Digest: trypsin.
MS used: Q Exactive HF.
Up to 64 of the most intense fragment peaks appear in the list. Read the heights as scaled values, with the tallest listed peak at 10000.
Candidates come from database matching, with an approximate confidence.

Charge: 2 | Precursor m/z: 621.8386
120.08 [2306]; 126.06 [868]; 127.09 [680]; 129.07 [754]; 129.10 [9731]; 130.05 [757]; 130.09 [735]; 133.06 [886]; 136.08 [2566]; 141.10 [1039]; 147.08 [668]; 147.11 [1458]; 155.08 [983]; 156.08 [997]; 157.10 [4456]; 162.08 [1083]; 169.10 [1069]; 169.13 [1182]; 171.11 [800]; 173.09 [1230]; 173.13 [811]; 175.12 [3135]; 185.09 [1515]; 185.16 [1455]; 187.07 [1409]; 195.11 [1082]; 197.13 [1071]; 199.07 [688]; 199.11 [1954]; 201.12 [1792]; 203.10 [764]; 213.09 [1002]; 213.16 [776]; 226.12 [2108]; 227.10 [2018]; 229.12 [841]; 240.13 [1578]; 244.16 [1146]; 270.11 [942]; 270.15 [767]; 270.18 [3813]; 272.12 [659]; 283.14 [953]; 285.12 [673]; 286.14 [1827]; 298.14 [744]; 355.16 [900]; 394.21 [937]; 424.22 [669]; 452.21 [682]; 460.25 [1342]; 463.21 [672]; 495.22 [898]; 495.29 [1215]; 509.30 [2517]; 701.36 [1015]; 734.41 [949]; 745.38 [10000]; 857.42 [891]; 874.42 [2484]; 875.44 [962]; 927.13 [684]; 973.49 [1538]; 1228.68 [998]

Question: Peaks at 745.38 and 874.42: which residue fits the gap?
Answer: The residue matching the gap of 129.04 is glutamate (E), residue mass 129.04.

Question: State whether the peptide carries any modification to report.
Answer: No, nothing to report.

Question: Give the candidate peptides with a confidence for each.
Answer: GVIVEPTSPTSR
Estimated confidence: confident

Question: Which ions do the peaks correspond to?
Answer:
mz,ion
175.12,y1
460.25,y4
745.38,y7
874.42,y8
973.49,y9
157.10,b2
270.18,b3
129.10,a2
286.14,int PTS

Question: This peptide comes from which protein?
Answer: Actin cytoskeleton-regulatory complex protein END3 (NFIA_022080, A1D504, Neosartorya fischeri), residues 140 to 151.